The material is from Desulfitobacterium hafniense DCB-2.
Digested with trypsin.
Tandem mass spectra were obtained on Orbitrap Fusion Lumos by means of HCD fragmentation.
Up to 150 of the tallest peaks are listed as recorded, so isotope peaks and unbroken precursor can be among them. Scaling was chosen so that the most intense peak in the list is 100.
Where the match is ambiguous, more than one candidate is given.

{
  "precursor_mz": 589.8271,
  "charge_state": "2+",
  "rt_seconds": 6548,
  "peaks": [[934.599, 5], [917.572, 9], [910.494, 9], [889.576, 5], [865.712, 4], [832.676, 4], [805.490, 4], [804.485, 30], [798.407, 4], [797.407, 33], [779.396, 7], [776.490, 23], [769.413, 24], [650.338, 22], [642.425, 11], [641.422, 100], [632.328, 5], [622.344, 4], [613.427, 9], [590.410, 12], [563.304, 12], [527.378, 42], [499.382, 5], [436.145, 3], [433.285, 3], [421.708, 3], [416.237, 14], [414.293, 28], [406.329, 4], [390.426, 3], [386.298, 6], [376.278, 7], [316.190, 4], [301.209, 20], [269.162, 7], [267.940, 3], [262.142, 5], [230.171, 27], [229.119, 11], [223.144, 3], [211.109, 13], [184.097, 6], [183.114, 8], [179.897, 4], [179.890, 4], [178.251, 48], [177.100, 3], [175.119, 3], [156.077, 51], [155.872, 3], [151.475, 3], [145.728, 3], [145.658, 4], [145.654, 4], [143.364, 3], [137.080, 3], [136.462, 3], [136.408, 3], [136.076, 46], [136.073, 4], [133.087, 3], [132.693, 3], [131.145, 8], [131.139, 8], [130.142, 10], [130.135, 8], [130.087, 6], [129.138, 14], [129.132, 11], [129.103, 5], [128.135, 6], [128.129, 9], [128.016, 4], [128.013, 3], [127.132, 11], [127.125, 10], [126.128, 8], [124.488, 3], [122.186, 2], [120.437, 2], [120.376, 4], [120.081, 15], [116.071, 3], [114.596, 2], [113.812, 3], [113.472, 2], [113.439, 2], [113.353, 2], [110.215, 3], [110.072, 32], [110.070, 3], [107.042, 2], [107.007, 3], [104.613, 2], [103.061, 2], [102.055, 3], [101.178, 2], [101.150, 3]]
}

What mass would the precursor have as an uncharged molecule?
The neutral mass is 1177.640 Da, from (m/z − 1.00728) × 2.

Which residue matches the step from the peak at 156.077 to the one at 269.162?
The spacing of 113.085 matches leucine or isoleucine (L/I), whose residue mass is 113.084.

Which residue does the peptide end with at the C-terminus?
The residue is histidine (H).

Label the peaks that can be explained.
110.072 immonium H
120.081 immonium F
126.128 tag reporter
127.125 tag reporter
127.132 tag reporter
128.129 tag reporter
128.135 tag reporter
129.132 tag reporter
129.138 tag reporter
130.135 tag reporter
130.142 tag reporter
131.139 tag reporter
131.145 tag reporter
156.077 y(1)
230.171 whole tag
269.162 y(2)
301.209 b(1)
416.237 b(2)
563.304 b(3)
622.344 a(4)
632.328 b(4)-H2O
650.338 b(4)
769.413 a(5)
779.396 b(5)-H2O
797.407 b(5)
798.407 b(5)+i
910.494 b(6)

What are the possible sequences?
(+229.16)-ADFSFLLH
Conf.: 99%

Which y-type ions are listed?
y1 and y2.

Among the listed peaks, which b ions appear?
b1, b2, b3, b4, b5 and b6.

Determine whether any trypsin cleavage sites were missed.
Count: 0.

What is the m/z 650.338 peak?
m/z 650.338 is due to b(4), that is, the first 4 residues (ADFS), charge 1+.